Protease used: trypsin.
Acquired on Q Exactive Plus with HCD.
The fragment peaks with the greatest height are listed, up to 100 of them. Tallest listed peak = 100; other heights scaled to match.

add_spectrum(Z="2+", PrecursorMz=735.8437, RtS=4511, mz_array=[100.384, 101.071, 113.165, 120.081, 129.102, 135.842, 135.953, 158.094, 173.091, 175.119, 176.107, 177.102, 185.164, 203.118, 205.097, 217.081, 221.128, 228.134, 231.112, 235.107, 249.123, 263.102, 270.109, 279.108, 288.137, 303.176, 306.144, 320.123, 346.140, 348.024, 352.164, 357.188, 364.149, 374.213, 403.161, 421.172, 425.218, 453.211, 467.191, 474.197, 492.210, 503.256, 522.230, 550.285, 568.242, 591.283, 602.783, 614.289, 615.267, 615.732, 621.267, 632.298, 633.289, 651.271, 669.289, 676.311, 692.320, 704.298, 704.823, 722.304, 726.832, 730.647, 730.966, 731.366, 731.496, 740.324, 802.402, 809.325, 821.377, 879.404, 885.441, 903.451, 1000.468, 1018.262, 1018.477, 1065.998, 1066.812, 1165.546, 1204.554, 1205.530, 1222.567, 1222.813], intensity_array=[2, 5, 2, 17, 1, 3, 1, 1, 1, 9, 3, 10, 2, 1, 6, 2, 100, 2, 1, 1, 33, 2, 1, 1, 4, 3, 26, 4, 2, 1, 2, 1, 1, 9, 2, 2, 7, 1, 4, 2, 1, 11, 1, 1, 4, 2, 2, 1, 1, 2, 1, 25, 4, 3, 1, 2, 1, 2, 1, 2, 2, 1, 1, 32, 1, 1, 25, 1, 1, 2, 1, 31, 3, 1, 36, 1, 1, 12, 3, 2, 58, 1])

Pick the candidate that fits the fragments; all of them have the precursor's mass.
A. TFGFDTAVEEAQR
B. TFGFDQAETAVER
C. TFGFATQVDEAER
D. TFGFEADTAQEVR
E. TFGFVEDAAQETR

A = TFGFDTAVEEAQR. In terms of matched b and y ions, the counts are 17 for A, 9 for B, 7 for C, 7 for D and 7 for E.

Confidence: very high
Peak assignments:
Q immonium 101.07
F immonium 120.08
y1-17 158.09
int TA 173.09
y1 175.12
int FG-28 177.10
int FG 205.10
int DT 217.08
a2 221.13
b2-18 231.11
int FD-28 235.11
b2 249.12
int FD 263.10
b3-18 288.14
y2 303.18
b3 306.14
int GFD 320.12
int FDT-18 346.14
int FGF 352.16
y3-17 357.19
int FDT 364.15
y3 374.21
int GFDT 421.17
a4 425.22
b4 453.21
int FGFD 467.19
y4 503.26
b5 568.24
y11-18(2+) 602.78
y5-18 614.29
y5-17 615.27
y5 632.30
b6-18 651.27
b6 669.29
y12-18(2+) 676.31
y6 731.37
b7 740.32
y7 802.40
b8-18 821.38
y8-18 885.44
y8 903.45
y9-18 1000.47
y9 1018.48
y10 1165.55
y11-18 1204.55
y11-17 1205.53
y11 1222.57